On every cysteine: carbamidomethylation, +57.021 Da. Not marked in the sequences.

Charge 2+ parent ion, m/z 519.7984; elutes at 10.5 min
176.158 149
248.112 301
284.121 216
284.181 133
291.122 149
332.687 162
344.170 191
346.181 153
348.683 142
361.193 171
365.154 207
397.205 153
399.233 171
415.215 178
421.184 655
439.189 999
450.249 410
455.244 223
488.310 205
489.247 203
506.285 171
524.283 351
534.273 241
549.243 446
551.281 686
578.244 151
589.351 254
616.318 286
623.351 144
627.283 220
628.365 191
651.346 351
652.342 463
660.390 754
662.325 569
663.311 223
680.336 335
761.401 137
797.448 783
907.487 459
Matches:
#1 LQHATELVK (high, 99%)
Modified residues: none
Precursor mass error: -4.5 ppm
Backbone bonds with an ion: 5 of 8
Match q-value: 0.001
Observed mass: 1037.582 Da
Stretches of unproven order: L1-Q2, L7-K9
Assignments: 361.193 b3-H2O; 399.233 y7++; 450.249 b4; 488.310 y4; 534.273 b5-NH3; 589.351 y5; 652.342 a6; 660.390 y6; 662.325 b6-H2O; 663.311 b6-NH3; 680.336 b6; 797.448 y7; 907.487 y8-H2O

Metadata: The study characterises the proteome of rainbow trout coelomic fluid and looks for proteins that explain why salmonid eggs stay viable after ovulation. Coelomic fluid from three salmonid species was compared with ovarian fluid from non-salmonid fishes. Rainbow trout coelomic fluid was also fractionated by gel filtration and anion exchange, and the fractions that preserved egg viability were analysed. Proteolysis: trypsin. Instrument: timsTOF Pro.